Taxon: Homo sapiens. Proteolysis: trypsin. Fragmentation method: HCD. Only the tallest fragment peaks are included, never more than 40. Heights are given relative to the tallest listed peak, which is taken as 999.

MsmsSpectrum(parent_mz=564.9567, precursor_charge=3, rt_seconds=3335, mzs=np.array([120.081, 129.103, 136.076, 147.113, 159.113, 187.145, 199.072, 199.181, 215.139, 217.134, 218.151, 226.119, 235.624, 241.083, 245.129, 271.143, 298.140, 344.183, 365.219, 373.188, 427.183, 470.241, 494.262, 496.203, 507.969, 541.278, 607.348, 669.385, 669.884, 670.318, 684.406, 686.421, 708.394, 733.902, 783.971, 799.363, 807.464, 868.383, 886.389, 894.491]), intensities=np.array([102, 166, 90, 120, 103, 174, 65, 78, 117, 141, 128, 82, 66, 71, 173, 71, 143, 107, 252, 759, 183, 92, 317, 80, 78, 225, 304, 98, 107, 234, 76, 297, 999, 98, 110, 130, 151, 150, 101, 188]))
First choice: PFQPAEESVTLEFAK
P(correct): 0.99
Runners-up: -
Modifications: none; Formula: C78H117N17O25; Calculated mass: 1691.8407 Da; Explained intensity: 79%; Cleavages seen: 13 of 14; Protein match: RAB6-interacting golgin (GORAB, Q5T7V8); Location: 310-324; Species: Homo sapiens; Residues the ladder does not order: P1-F2
Peak identities: 120.081: F immonium, 129.103: y1-H2O, 147.113: y1, 187.145: int TL-CO, 215.139: int TL, 217.134: a2, 218.151: y2, 226.119: int QP, 245.129: b2, 298.140: int PAE, 344.183: int TLE, 365.219: y3, 373.188: b3, 427.183: int PAEE, 470.241: b4, 494.262: y4, 541.278: b5, 607.348: y5, 670.318: b6, 708.394: y6, 799.363: b7, 807.464: y7, 868.383: b8-H2O, 886.389: b8, 894.491: y8